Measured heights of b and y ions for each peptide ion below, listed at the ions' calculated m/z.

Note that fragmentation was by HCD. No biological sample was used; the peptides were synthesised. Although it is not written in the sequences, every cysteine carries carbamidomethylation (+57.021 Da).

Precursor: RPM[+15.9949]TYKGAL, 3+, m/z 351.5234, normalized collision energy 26
132.102/36 "y1"
201.102/8 "b3²⁺"
254.161/100 "b2"
388.255/21 "y4"
401.197/5 "b3"
461.234/24 "b8²⁺"
502.244/8 "b4"
551.319/28 "y5"
652.366/4 "y6"
665.308/13 "b5"
793.403/6 "b6"

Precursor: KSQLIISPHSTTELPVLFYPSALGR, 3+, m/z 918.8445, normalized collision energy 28
175.119/3 "y1"
216.134/2 "b2"
232.140/1 "y2"
300.677/2 "y6²⁺"
344.193/3 "b3"
345.224/1 "y3"
382.208/1 "y7²⁺"
416.262/1 "y4"
457.277/9 "b4"
502.798/7 "b9²⁺"
503.294/6 "y5"
546.314/6 "b10²⁺"
570.361/11 "b5"
596.838/5 "b11²⁺"
600.346/47 "y6"
610.345/9 "y11²⁺"
647.362/4 "b12²⁺"
666.887/1 "y12²⁺"
683.445/13 "b6"
711.883/49 "b13²⁺"
763.410/30 "y7"
768.425/39 "b14²⁺"
770.477/8 "b7"
816.951/7 "b15²⁺"
866.486/14 "b16²⁺"
910.478/45 "y8"
923.028/8 "b17²⁺"
944.502/2 "y17²⁺"
993.028/3 "y18²⁺"
996.562/4 "b18²⁺"
1004.589/5 "b9"
1023.562/30 "y9"
1036.544/2 "y19²⁺"
1078.094/2 "b19²⁺"
1091.621/2 "b10"
1093.086/1 "y20²⁺"
1122.631/10 "y10"
1149.628/2 "y21²⁺"
1219.683/100 "y11"
1293.716/1 "b12"
1313.716/3 "y24²⁺"
1332.767/8 "y12"
1422.759/6 "b13"
1461.810/4 "y13"
1535.843/10 "b14"
1562.858/4 "y14"
1663.905/2 "y15"
1750.937/3 "y16"

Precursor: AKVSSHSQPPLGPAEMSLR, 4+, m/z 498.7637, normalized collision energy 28
175.119/8 "y1"
200.139/4 "b2"
253.641/2 "y4²⁺"
288.203/5 "y2"
340.514/1 "b10³⁺"
375.235/28 "y3"
397.216/3 "b12³⁺"
402.208/33 "y7²⁺"
413.214/15 "b8²⁺"
430.718/7 "y8²⁺"
453.246/5 "b14³⁺"
461.741/41 "b9²⁺"
496.260/5 "b15³⁺"
506.276/47 "y4"
510.267/16 "b10²⁺"
536.272/1 "y15³⁺"
566.809/10 "b11²⁺"
584.313/2 "y11²⁺"
595.320/100 "b12²⁺"
610.331/3 "b6"
635.318/51 "y5"
643.846/3 "b13²⁺"
679.365/10 "b14²⁺"
697.363/2 "b7"
706.355/40 "y6"
743.886/6 "b15²⁺"
803.408/8 "y7"
825.421/10 "b8"
860.429/8 "y8"
1132.611/2 "b11"
1189.632/2 "b12"

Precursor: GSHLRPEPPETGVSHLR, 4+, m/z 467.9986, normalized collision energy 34
145.061/3 "b2"
175.119/23 "y1"
213.135/19 "y3²⁺"
256.651/28 "y4²⁺"
257.149/6 "y7³⁺"
276.156/7 "b5²⁺"
282.120/14 "b3"
288.203/24 "y2"
306.185/5 "y5²⁺"
324.682/2 "b6²⁺"
334.696/7 "y6²⁺"
364.865/2 "y10³⁺"
385.219/6 "y7²⁺"
389.204/23 "b7²⁺"
395.204/6 "b4"
420.211/5 "b12³⁺"
425.262/34 "y3"
437.730/53 "b8²⁺"
486.257/16 "b9²⁺"
492.264/2 "y13³⁺"
498.267/9 "y9²⁺"
512.294/100 "y4"
546.793/17 "y10²⁺"
550.778/24 "b10²⁺"
575.645/3 "y15³⁺"
601.302/9 "b11²⁺"
611.362/13 "y5"
629.812/14 "b12²⁺"
648.358/3 "b6"
668.384/24 "y6"
679.347/3 "b13²⁺"
769.432/20 "y7"
777.400/22 "b7"
874.453/4 "b8"
898.474/6 "y8"
995.527/8 "y9"
1100.548/4 "b10"
1258.617/2 "b12"

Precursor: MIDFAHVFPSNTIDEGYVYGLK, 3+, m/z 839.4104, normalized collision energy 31
147.113/25 "y1"
245.132/17 "b2"
260.197/8 "y2"
317.218/21 "y3"
360.159/9 "b3"
480.282/43 "y4"
579.350/15 "y5"
715.323/27 "b6"
742.413/10 "y6"
799.435/43 "y7"
814.392/45 "b7"
928.477/27 "y8"
961.460/65 "b8"
1043.504/100 "y9"
1145.545/13 "b10"
1156.589/24 "y10"
1360.635/10 "b12"

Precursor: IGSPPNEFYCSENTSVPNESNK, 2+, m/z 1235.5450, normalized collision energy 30
147.113/1 "y1"
171.113/1 "b2"
258.145/2 "b3"
261.156/3 "y2"
348.188/9 "y3"
355.198/2 "b4"
452.250/1 "b5"
477.230/4 "y4"
566.293/1 "b6"
591.273/3 "y5"
653.299/1 "y12²⁺"
688.326/100 "y6"
695.336/3 "b7"
787.394/6 "y7"
842.404/4 "b8"
874.427/5 "y8"
975.474/3 "y9"
1005.468/3 "b9"
1058.450/1 "y18²⁺"
1089.517/3 "y10"
1106.976/31 "y19²⁺"
1150.492/1 "y20²⁺"
1165.498/1 "b10"
1218.560/3 "y11"
1305.592/4 "y12"
1465.622/5 "y13"
1628.686/3 "y14"
1775.754/2 "y15"
1782.764/1 "b16"